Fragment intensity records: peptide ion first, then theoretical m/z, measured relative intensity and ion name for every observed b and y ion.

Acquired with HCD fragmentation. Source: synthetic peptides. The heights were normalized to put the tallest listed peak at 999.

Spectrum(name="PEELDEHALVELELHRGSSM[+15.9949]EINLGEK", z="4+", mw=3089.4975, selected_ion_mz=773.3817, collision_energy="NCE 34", mz=np.array([147.1128,227.1026,276.1554,333.1768,356.1452,425.6825,446.2609,461.2010,517.7431,560.3038,567.2773,584.2562,631.7986,673.3879,713.2988,793.4093,793.9014,809.4039,844.4076,914.9647,979.4860,998.4889,1029.0203,1036.4979,1085.5623,1121.0808,1189.6102]), height=np.array([539,507,82,394,296,999,220,750,201,273,101,249,108,87,221,140,73,65,74,76,149,128,97,75,180,80,80]), label=["y(1)","b(2)","y(2)","y(3)","b(3)","b(7)^2+","y(4)","b(8)^2+","b(9)^2+","y(5)","b(10)^2+","b(5)","b(11)^2+","y(6)","b(6)","y(21)^3+","y(14)^2+","b(14)^2+","b(22)^3+","y(16)^2+","y(17)^2+","y(26)^3+","y(18)^2+","y(9)","y(19)^2+","y(20)^2+","y(21)^2+"])

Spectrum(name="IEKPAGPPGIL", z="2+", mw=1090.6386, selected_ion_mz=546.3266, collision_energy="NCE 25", mz=np.array([132.1019,243.1339,245.1860,302.2074,347.2001,371.2289,395.7265,399.2602,424.2372,425.2633,468.2816,480.7793,489.7846,496.3130,539.3188,553.3344,596.3402,624.3715,693.3930,721.4243,790.4457,847.4672,849.5193,960.5513,978.5618]), height=np.array([408,725,112,11,51,185,56,152,409,59,10,999,54,235,107,127,128,13,87,694,25,496,520,274,169]), label=["y(1)","b(2)","y(2)","y(3)","b(7)^2+","b(3)","b(8)^2+","y(4)","b(9)^2+","y(9)^2+","b(4)","b(10)^2+","y(10)^2+","y(5)","b(5)","y(6)","b(6)","y(7)","b(7)","y(8)","b(8)","b(9)","y(9)","b(10)","y(10)"])

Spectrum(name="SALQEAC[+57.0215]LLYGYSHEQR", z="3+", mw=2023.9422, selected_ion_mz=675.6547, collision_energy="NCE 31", mz=np.array([159.0764,175.1190,272.1605,285.1432,303.1775,328.6592,400.2191,410.1908,432.2201,438.7016,520.2332,529.2617,569.2791,576.7753,600.2988,633.3173,656.3110,713.3326,748.8512,760.3294,813.3725,819.3744,876.3959,877.4017,933.9438,1039.4592,1152.5432,1265.6273,1425.6580,1496.6951]), height=np.array([367,136,254,35,230,23,66,47,139,123,283,62,243,229,20,153,326,197,235,16,227,165,999,507,56,941,453,133,68,47]), label=["b(2)","y(1)","b(3)","y(4)^2+","y(2)","y(5)^2+","b(4)","y(6)^2+","y(3)","y(7)^2+","y(8)^2+","b(5)","y(4)","y(9)^2+","b(6)","y(10)^2+","y(5)","y(11)^2+","y(12)^2+","b(7)","y(13)^2+","y(6)","y(7)","y(14)^2+","y(15)^2+","y(8)","y(9)","y(10)","y(11)","y(12)"])

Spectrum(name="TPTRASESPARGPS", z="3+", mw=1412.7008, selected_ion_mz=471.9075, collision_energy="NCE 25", mz=np.array([199.1077,203.1026,228.6319,260.1241,264.1505,292.6612,300.1554,307.6665,336.1772,372.1878,400.6985,415.7038,444.2145,456.2565,464.2302,487.2623,499.7487,527.2936,557.7836,577.7993,584.3151,606.3100,608.3074,614.3256,656.8339,671.3471,743.3682,800.3897,830.4003,887.4218,958.4589]), height=np.array([106,15,13,17,20,999,4,87,293,293,9,517,3,11,31,175,5,22,32,31,905,92,545,49,612,210,183,34,189,8,4]), label=["b(2)","y(2)","b(4)^2+","y(3)","b(5)^2+","y(6)^2+","b(3)","b(6)^2+","y(7)^2+","b(7)^2+","y(8)^2+","b(8)^2+","y(9)^2+","b(4)","b(9)^2+","y(5)","b(10)^2+","b(5)","y(11)^2+","b(11)^2+","y(6)","b(12)^2+","y(12)^2+","b(6)","y(13)^2+","y(7)","b(7)","y(8)","b(8)","y(9)","y(10)"])

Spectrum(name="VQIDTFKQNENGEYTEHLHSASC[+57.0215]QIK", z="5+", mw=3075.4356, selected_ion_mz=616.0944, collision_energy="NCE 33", mz=np.array([147.1128,228.1343,260.1969,341.2183,388.2554,437.2154,465.7267,522.2687,525.2524,548.2861,557.2930,568.2667,587.2738,590.7982,625.2881,635.3181,655.3195,705.8433,706.3552,752.3574,787.3750,791.7011,793.3873,840.7239,851.8963,874.4065,880.4070,912.7488,930.4462,937.4285,977.4506,1001.9498,1043.5303,1058.9713,1123.0006,1180.5891]), height=np.array([229,999,137,59,32,22,90,84,84,73,32,23,51,220,20,207,131,401,436,33,526,42,332,46,73,37,249,117,383,102,31,37,110,31,37,38]), label=["y(1)","b(2)","y(2)","b(3)","y(3)","y(11)^3+","y(8)^2+","y(9)^2+","y(13)^3+","y(4)","b(5)","y(14)^3+","y(15)^3+","y(10)^2+","y(16)^3+","y(5)","y(11)^2+","y(12)^2+","y(6)","b(13)^2+","y(13)^2+","y(20)^3+","y(7)","y(21)^3+","y(14)^2+","y(22)^3+","y(15)^2+","y(23)^3+","y(8)","y(16)^2+","b(25)^3+","y(17)^2+","y(9)","y(18)^2+","y(19)^2+","y(10)"])

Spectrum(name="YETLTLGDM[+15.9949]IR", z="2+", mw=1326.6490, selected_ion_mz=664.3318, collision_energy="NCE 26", mz=np.array([175.1190,288.2030,293.1132,360.6891,394.1609,411.2129,435.2384,467.7549,507.2449,518.2788,550.2654,582.8001,607.2868,608.2926,720.3709,721.3767,778.3981,821.4186,934.5026,1035.5503,1040.4604,1164.5929]), height=np.array([57,24,706,4,491,35,65,15,77,73,100,16,999,244,586,148,10,965,289,588,5,41]), label=["y(1)","y(2)","b(2)","y(6)^2+","b(3)","y(7)^2+","y(3)","y(8)^2+","b(4)","y(9)^2+","y(4)","y(10)^2+","y(5)","b(5)","y(6)","b(6)","b(7)","y(7)","y(8)","y(9)","b(9)","y(10)"])

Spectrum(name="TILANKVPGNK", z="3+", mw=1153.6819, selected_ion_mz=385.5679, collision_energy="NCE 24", mz=np.array([147.1128,208.1186,215.1390,261.1557,318.1772,321.2027,328.2231,378.7218,399.2602,414.2403,415.2299,470.7823,514.2984,527.3244,641.3981,642.3933,756.4363,827.4734]), height=np.array([63,51,207,22,34,18,22,150,12,233,534,999,93,102,29,46,57,43]), label=["y(1)","y(4)^2+","b(2)","y(2)","y(3)","b(6)^2+","b(3)","y(7)^2+","b(4)","y(8)^2+","y(4)","y(9)^2+","y(5)","y(10)^2+","b(6)","y(6)","y(7)","y(8)"])

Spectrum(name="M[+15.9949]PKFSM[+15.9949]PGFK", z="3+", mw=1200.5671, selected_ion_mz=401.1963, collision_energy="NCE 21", mz=np.array([147.1128,224.6314,245.0954,294.1812,298.1490,304.1490,341.6651,351.2027,377.6667,415.1993,448.2554,454.7039,479.2468,527.7731,595.2908,607.2908,682.3229,754.3262,829.3913]), height=np.array([44,153,9,43,9,8,7,64,151,49,999,22,39,309,19,71,12,38,36]), label=["y(1)","y(4)^2+","b(2)","y(2)","y(5)^2+","b(5)^2+","y(6)^2+","y(3)","b(6)^2+","y(7)^2+","y(4)","b(8)^2+","y(8)^2+","y(9)^2+","y(5)","b(5)","y(6)","b(6)","y(7)"])

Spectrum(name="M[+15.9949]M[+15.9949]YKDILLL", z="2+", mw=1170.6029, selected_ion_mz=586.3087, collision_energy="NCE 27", mz=np.array([132.1019,245.1860,295.0781,358.2700,407.6773,458.1414,464.2194,520.7614,701.2633,714.4760,814.3474,877.5393,927.4315,1024.5747,1040.5155]), height=np.array([123,381,51,14,89,35,383,223,51,13,310,41,999,9,165]), label=["y(1)","y(2)","b(2)","y(3)","b(6)^2+","b(3)","b(7)^2+","b(8)^2+","b(5)","y(6)","b(6)","y(7)","b(7)","y(8)","b(8)"])

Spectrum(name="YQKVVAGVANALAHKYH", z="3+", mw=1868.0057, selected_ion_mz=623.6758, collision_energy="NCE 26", mz=np.array([156.0768,292.1292,292.6506,319.1401,328.1692,384.7112,420.2242,420.2298,423.2476,447.2350,458.7662,477.2512,512.7698,515.7877,519.2925,551.3062,562.3040,584.2939,590.8147,607.8482,626.3333,655.3311,675.8675,689.3981,711.8962,725.4017,746.4196,768.4152,775.9437,789.4492,839.4523,845.4880,857.4754,916.5251,953.4952,1024.5323,1030.5680,1101.6051,1180.6222,1214.6892,1251.6593,1350.7277,1422.7852]), height=np.array([498,616,47,138,58,70,152,152,46,108,34,81,110,115,274,135,35,203,226,28,387,292,694,55,74,589,68,154,47,999,63,80,149,48,83,86,15,36,31,11,29,12,12]), label=["y(1)","b(2)","y(4)^2+","y(2)","y(5)^2+","y(6)^2+","b(3)","y(7)^2+","b(8)^2+","y(3)","b(9)^2+","y(8)^2+","y(9)^2+","b(10)^2+","b(4)","b(11)^2+","y(10)^2+","y(4)","y(11)^2+","b(12)^2+","y(12)^2+","y(5)","y(13)^2+","b(6)","b(14)^2+","y(14)^2+","b(7)","y(6)","b(15)^2+","y(15)^2+","y(7)","b(8)","b(16)^2+","b(9)","y(8)","y(9)","b(10)","b(11)","y(11)","b(12)","y(12)","y(13)","b(14)"])

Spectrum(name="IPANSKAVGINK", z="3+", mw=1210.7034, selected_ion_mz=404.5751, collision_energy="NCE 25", mz=np.array([147.1128,211.1441,261.1557,301.1870,374.2398,431.2613,465.7720,501.2906,530.3297,549.8170,601.3668,611.3511,729.4617,816.4938,838.4781,930.5367,1001.5738]), height=np.array([28,7,35,4,5,60,52,155,31,999,47,5,14,16,25,27,7]), label=["y(1)","b(2)","y(2)","y(6)^2+","y(3)","y(4)","y(9)^2+","y(10)^2+","y(5)","y(11)^2+","y(6)","b(6)","y(7)","y(8)","b(9)","y(9)","y(10)"])

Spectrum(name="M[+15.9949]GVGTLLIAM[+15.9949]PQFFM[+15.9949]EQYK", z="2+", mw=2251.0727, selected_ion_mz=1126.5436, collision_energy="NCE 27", mz=np.array([147.1128,205.0641,304.1326,310.1761,361.1540,438.2347,462.2017,567.2773,575.2858,688.3698,714.3127,801.4539,861.3811,872.4910,1008.4495,1019.5264,1233.5609,1380.5963,1451.6334,1564.7174,1677.8015,1790.8856,1891.9332,1948.9547]), height=np.array([10,36,138,49,41,50,40,57,109,213,61,182,104,141,68,166,999,304,651,358,221,53,17,31]), label=["y(1)","b(2)","b(3)","y(2)","b(4)","y(3)","b(5)","y(4)","b(6)","b(7)","y(5)","b(8)","y(6)","b(9)","y(7)","b(10)","y(9)","y(10)","y(11)","y(12)","y(13)","y(14)","y(15)","y(16)"])

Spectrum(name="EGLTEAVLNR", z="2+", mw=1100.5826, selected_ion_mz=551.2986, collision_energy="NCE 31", mz=np.array([175.1190,187.0713,289.1619,300.1554,401.2031,401.7245,402.2459,501.3144,572.3515,601.2828,700.3512,701.3940,802.4418,915.5258,972.5472]), height=np.array([202,322,159,96,59,18,457,467,999,15,29,683,854,60,31]), label=["y(1)","b(2)","y(2)","b(3)","b(4)","y(7)^2+","y(3)","y(4)","y(5)","b(6)","b(7)","y(6)","y(7)","y(8)","y(9)"])